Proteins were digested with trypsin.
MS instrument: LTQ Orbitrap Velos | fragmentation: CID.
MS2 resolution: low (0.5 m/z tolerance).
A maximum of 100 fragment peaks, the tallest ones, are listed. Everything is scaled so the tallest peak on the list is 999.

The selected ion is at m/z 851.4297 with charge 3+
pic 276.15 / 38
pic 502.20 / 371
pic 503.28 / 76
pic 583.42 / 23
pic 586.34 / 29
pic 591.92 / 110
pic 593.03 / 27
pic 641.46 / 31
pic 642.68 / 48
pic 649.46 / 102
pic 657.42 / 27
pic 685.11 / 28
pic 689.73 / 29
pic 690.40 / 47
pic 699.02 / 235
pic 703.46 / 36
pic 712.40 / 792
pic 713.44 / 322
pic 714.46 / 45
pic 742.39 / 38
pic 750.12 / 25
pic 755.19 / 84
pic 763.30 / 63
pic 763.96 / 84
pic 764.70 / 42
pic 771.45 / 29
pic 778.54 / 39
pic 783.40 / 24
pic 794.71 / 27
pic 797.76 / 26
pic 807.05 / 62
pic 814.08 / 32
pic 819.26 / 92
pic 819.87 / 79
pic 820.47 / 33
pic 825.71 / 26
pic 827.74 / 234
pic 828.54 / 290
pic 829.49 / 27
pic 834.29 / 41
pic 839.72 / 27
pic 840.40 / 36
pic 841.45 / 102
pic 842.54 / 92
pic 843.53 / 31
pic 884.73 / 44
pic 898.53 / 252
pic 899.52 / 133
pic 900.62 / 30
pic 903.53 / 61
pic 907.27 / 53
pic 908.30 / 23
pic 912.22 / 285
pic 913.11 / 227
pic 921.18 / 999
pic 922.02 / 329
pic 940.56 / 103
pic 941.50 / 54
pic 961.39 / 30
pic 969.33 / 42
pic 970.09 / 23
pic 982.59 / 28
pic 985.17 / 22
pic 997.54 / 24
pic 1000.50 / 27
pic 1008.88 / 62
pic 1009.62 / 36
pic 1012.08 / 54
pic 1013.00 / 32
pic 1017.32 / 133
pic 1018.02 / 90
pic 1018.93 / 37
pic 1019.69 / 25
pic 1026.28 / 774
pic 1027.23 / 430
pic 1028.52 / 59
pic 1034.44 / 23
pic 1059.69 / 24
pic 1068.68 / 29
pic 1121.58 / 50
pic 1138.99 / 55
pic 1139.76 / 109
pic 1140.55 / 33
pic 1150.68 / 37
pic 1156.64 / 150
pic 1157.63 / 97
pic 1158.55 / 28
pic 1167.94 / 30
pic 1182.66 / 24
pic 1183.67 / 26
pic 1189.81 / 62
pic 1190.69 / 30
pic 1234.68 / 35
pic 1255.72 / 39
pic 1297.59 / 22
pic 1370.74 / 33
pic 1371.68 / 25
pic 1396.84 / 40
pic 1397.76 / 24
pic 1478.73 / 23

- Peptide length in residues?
  24 residues in total.

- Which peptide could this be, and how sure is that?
  RPNFAAGLLGNADVEEGEPLPETR
Probability correct: 99%
Alternative assignments: none close

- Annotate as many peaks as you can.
  276.15: y2; 502.20: y4; 712.40: y6; 841.45: y7; 898.53: y8; 1156.64: y10; 1255.72: y11; 1370.74: y12; 778.54: y14^2+; 807.05: y15^2+; 586.34: b5; 657.42: b6; 940.56: b9; 997.54: b10; 1182.66: b12; 591.92: b12^2+; 1297.59: b13; 649.46: b13^2+; 1396.84: b14; 699.02: b14^2+; 921.18: b18^2+; 1026.28: b20^2+; 912.22: b18-18^2+; 819.26: b16-18^2+ or b16-17^2+; 827.74: b16^2+ or b8; 503.28: y4 M+1; 713.44: y6 M+1; 899.52: y8 M+1; 941.50: b9 M+1; 1157.63: y10 M+1; 1371.68: y12 M+1; 1397.76: b14 M+1

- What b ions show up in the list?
  b5, b6, b9, b10, b12, b13, b14, b18 and b20.

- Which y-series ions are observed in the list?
  y2, y4, y6, y7, y8, y10, y11, y12, y14 and y15.

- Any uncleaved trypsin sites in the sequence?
  Missed sites: 0.

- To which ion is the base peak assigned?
  m/z: 921.18 | Ion: b18^2+ | Description: the first 18 residues (RPNFAAGLLGNADVEEGE), charge 2+